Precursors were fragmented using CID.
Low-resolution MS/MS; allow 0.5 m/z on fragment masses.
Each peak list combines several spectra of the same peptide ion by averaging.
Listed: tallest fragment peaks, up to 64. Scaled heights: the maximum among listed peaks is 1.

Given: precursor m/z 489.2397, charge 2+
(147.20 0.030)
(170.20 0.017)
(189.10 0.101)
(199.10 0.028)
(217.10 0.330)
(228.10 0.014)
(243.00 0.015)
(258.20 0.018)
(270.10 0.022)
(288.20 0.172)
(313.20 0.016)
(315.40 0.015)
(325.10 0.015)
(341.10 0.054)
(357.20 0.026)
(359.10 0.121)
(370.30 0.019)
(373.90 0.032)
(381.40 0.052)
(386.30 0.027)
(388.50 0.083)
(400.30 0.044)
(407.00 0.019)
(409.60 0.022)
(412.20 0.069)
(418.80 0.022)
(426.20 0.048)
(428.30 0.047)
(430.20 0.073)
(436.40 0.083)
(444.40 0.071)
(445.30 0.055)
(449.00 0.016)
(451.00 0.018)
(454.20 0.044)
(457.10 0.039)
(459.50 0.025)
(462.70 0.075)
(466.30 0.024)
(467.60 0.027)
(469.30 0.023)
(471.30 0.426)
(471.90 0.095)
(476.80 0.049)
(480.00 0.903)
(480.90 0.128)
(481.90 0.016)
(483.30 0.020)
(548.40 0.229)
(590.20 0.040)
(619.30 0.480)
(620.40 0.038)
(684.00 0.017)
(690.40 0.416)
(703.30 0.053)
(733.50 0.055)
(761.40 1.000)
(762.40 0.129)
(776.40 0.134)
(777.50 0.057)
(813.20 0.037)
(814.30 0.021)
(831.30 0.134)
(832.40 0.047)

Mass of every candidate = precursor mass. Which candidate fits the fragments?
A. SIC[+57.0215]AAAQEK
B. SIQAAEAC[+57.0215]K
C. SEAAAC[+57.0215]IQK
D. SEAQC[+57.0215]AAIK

SEAAAC[+57.0215]IQK, labeled C.

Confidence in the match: almost certain
Annotated peaks:
- 761.40: y7
- 480.00: prec-18^2
- 619.30: y5
- 690.40: y6
- 217.10: b2
- 548.40: y4
- 288.20: b3
- 831.30: b8
- 762.40: y7+i
- 359.10: b4
- 189.10: a2
- 388.50: y3
- 430.20: b5
- 412.20: b5-18
- 341.10: b4-18
- 703.30: b7
- 832.40: b8+i
- 590.20: b6
- 620.40: y5+i
- 147.20: y1
- 199.10: b2-18
- 270.10: b3-18